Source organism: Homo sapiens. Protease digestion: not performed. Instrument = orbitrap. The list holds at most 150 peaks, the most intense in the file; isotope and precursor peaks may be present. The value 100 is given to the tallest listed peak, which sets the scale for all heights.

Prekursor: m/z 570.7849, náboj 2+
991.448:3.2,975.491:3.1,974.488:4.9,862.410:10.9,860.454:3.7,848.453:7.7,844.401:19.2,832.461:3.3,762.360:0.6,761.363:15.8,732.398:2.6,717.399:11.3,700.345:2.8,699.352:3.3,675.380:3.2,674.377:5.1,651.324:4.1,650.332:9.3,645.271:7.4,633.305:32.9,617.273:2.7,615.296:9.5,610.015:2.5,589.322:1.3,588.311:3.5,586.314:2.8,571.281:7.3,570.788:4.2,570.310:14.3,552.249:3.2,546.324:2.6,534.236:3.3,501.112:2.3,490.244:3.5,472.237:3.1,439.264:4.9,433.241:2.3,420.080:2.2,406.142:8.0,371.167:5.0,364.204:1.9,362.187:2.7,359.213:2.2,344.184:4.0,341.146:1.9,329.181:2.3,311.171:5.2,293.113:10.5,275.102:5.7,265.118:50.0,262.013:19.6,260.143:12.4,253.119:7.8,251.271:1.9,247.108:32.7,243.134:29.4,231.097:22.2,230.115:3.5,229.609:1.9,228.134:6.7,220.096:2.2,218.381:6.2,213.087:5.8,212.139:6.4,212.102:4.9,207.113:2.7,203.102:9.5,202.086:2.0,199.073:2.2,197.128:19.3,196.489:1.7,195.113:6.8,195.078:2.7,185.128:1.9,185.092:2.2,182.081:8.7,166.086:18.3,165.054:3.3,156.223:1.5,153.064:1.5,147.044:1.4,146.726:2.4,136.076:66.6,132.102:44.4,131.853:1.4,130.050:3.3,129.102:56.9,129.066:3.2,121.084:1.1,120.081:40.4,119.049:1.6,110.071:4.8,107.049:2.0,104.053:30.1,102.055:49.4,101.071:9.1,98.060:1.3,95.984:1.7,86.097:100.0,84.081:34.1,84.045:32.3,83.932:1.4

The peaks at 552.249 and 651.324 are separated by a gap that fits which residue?
The gap is 99.075, which matches valine (V), residue mass 99.068.

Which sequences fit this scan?
EYMKVQTEI
Estimated confidence: 99%

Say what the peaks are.
86.097  immonium L/I
136.076  immonium Y
265.118  a2
102.055  a1
132.102  y1
84.081  immonium K-NH3
633.305  b5-H2O
84.045  immonium E-H2O
104.053  immonium M
243.134  y2-H2O
231.097  internal TE
761.363  b6-H2O
260.143  internal MK
862.410  b7-H2O
293.113  b2
203.102  internal TE-CO
101.071  immonium Q
406.142  b3-H2O
848.453  y7
228.134  internal VQ
213.087  internal TE-H2O
275.102  b2-H2O
311.171  internal VQT-H2O
212.102  internal QT-H2O
570.788  precursor 2+
651.324  b5
344.184  y3-H2O
490.244  y4
230.115  internal QT
534.236  b4-H2O
991.448  b8-H2O
552.249  b4
472.237  y4-H2O
362.187  y3
329.181  internal VQT
359.213  y6 2+
589.322  y5
762.360  b6-H2O iso1

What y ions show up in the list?
y1, y3, y4, y5, y6 and y7.

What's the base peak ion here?
The peak at m/z 86.097 is the ion immonium L/I, which here means the immonium ion of leucine or isoleucine.

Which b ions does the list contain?
b2, b4 and b5.

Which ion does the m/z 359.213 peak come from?
It is y6 2+ at m/z 359.213: the last 6 residues (KVQTEI), charge 2+.